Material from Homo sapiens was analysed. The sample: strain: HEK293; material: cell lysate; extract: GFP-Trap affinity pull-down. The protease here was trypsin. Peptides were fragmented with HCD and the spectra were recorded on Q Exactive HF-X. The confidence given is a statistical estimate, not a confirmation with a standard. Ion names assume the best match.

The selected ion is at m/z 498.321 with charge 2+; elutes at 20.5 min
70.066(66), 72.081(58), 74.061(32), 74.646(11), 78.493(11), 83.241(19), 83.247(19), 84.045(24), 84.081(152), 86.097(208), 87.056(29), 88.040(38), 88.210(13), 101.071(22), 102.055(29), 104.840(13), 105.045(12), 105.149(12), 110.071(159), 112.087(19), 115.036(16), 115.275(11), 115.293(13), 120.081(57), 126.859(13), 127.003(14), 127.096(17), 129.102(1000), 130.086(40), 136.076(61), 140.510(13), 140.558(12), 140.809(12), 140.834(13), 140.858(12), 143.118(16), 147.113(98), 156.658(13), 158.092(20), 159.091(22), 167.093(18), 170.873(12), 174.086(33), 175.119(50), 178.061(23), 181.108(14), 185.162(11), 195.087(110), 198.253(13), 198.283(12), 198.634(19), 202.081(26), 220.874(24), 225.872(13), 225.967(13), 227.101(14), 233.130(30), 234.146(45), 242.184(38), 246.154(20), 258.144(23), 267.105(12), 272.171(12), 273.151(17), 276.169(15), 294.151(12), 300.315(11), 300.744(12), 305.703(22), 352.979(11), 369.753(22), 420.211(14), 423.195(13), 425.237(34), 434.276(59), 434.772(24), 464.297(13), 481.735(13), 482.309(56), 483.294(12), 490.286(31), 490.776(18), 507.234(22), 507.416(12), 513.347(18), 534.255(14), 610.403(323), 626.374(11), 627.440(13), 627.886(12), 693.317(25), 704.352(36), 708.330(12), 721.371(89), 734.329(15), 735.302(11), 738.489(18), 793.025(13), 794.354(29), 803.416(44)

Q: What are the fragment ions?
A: y1-H2O 129.102; y5 610.403; Imm-L/I 86.097; Imm-K-NH3 84.081; y1 147.113; Imm-P 70.066; y1-NH3 130.086; b3 258.144; y6(2+) 369.753; y5(2+) 305.703; Imm-R-NH3 112.087; y4 513.347; y6 738.489; int. PPLR 464.297; b5 483.294

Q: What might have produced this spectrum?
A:
#1 SGLKPPLRK, good

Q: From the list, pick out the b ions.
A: b3 and b5.

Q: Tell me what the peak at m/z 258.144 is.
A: Peak at m/z 258.144, assigned b3: the first 3 residues (SGL), charge 1+.

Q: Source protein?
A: Transforming acidic coiled-coil-containing protein 3 (TACC3, Q9Y6A5), residues 361 to 369.